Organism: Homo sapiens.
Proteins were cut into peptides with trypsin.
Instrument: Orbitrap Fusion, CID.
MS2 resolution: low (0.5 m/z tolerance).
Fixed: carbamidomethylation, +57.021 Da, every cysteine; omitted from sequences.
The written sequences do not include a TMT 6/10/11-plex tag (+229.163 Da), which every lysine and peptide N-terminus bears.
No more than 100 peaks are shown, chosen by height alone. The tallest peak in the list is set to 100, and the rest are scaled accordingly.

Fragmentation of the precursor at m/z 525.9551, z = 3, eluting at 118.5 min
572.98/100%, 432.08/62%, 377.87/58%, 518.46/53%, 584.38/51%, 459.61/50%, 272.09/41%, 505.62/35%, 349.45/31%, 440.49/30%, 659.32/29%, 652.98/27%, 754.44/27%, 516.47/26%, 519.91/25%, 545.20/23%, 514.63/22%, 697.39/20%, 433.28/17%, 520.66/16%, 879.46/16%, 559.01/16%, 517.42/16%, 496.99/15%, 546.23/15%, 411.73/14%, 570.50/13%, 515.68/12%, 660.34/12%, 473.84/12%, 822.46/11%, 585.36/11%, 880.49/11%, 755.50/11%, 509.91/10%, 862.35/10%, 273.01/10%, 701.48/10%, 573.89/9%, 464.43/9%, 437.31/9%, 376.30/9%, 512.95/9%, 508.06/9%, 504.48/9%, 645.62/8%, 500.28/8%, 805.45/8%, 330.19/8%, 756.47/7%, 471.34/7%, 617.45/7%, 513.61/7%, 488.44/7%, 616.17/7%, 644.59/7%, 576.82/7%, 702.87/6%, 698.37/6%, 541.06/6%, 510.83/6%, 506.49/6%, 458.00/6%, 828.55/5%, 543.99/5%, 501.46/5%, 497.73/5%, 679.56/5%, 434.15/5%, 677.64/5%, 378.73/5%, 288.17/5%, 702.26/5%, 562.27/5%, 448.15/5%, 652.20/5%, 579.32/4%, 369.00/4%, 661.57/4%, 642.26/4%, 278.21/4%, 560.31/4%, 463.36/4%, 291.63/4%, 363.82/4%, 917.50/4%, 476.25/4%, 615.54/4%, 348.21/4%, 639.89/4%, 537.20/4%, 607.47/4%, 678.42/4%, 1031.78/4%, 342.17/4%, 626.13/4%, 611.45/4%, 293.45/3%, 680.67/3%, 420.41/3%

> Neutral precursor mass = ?
That works out to 1574.843 Da: (m/z − 1.00728) × 3.

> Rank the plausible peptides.
SPGILGYNICPR
Estimated confidence: 99%

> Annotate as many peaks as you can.
272.09 y2; 432.08 y3; 545.20 y4; 659.32 y5; 822.46 y6; 411.73 y6^2; 879.46 y7; 440.49 y7^2; 496.99 y8^2; 471.34 b3; 584.38 b4; 697.39 b5; 754.44 b6; 377.87 b6^2; 917.50 b7; 459.61 b7^2; 516.47 b8^2; 572.98 b9^2; 652.98 b10^2; 701.48 b11^2; 642.26 y5-17; 862.35 y7-17; 519.91 p-18^3; 433.28 y3 13C; 585.36 b4 13C; 660.34 y5 13C; 698.37 b5 13C; 755.50 b6 13C; 880.49 y7 13C

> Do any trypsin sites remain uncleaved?
Missed sites: 0.